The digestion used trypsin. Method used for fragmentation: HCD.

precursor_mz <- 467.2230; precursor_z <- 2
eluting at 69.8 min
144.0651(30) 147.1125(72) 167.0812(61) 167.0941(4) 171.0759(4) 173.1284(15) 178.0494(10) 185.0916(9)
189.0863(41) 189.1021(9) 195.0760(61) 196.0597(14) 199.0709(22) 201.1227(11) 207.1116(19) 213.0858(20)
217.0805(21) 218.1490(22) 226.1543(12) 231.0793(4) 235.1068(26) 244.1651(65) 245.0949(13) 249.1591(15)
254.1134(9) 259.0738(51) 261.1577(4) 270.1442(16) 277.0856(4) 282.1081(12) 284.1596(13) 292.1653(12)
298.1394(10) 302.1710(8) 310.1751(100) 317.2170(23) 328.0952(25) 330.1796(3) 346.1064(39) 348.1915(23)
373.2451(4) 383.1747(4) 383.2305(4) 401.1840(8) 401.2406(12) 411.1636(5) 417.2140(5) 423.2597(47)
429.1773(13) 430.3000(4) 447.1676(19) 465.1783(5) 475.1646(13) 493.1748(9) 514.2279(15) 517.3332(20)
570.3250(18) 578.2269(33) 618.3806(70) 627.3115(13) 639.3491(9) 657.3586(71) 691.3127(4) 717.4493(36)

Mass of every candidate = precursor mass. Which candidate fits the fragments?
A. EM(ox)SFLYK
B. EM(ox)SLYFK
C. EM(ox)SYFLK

Choice A, EM(ox)SFLYK.

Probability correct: 99%
Peak assignments: 310.1751 -> y2, 147.1125 -> y1, 657.3586 -> y5, 259.0738 -> b2-H2O, 423.2597 -> y3, 346.1064 -> b3-H2O, 348.1915 -> int SFL, 213.0858 -> b2-CH4SO, 570.3250 -> y4, 292.1653 -> y2-H2O, 639.3491 -> y5-H2O, 493.1748 -> b4-H2O, 277.0856 -> b2, 330.1796 -> int SFL-H2O
Likely co-fragmented peptide: DTVTSIVAK (2+, m/z 467.27): 217.0805 -> b2, 218.1490 -> y2, 317.2170 -> y3, 430.3000 -> y4, 517.3332 -> y5, 618.3806 -> y6, 717.4493 -> y7